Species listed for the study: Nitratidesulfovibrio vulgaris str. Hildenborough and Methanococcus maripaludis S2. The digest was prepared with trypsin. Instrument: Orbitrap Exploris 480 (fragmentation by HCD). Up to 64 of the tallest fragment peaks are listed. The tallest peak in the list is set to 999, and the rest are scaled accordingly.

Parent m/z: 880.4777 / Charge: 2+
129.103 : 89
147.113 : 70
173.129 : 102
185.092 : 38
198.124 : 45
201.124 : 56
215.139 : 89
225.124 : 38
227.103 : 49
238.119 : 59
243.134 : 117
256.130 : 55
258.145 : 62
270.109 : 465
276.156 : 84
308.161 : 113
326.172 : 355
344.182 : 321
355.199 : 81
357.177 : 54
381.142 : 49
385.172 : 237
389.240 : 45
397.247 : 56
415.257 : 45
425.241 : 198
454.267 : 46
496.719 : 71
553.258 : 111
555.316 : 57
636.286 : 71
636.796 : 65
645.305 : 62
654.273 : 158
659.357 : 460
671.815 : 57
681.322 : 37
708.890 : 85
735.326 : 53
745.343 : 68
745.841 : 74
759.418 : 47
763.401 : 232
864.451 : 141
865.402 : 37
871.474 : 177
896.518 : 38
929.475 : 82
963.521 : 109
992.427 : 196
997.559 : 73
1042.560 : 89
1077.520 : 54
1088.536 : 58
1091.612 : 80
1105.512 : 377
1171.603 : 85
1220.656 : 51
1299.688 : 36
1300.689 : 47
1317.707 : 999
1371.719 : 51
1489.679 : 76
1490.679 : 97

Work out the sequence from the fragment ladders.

The 2+ precursor at m/z 880.4777 corresponds to a neutral mass of 1758.941 Da.

y-ion series, C-terminus onward, starting at 19.018 (water plus a proton):
y1 147.113: +128.095 = K
y2 276.156: +129.043 = E
y3 389.240: +113.084 = L/I
y? 763.401: +374.161 = a gap, not read here
y? 864.451: +101.050 = T
y? 963.521: +99.070 = V
y? 1091.612: +128.091 = K
y? 1220.656: +129.044 = E
y? 1317.707: +97.051 = P
Gap between the last y ion and the whole peptide (MH+): 442.24 = a gap, not read here

From the N-terminus, the b series, with one proton (1.007) as its origin:
b2 243.134: +242.127 = a mass that would fit E + L/I, or K + N
b3 344.182: +101.048 = T
b? 896.518: +552.336 = a gap, not read here
b? 997.559: +101.041 = T
b? 1371.719: +374.160 = a gap, not read here
From the last b ion to the whole peptide (MH+ - H2O): 370.22 = a gap, not read here

Between the cleavages of b 344.182 and y 1317.707, by the precursor mass: 99.07 = V

Combined: <242.127>TVPEKVT<374.160>LEK. These steps give only the mass of each gap. Read L as L or I.

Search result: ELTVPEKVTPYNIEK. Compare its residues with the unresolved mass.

- EL: calculated 242.127, observed 242.127
- PYN: calculated 374.159, observed 374.160
Its calculated mass is 1758.940 Da, and the precursor gives 1758.941.

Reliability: 0.99
Ions assigned: y(1)-H2O (129.103), y(1) (147.113), internal TV-CO (173.129), internal TV (201.124), a(2) (215.139), b(2)-H2O (225.124), internal PE (227.103), b(2) (243.134), y(2)-H2O (258.145), y(2) (276.156), b(3)-H2O (326.172), b(3) (344.182), internal PEK (355.199), internal NIE (357.177), y(3) (389.240), b(4)-H2O (425.241), internal VPEK (454.267), internal PEKVT (555.316), y(11)++ (659.357), y(12)++ (708.890), y(13)++ (759.418), y(6) (763.401), y(7) (864.451), p-H2O++ (871.474), b(8) (896.518), y(8) (963.521), b(9) (997.559), y(9) (1091.612), y(10) (1220.656), y(11)-H2O (1299.688), y(11)-NH3 (1300.689), y(11) (1317.707), b(12) (1371.719)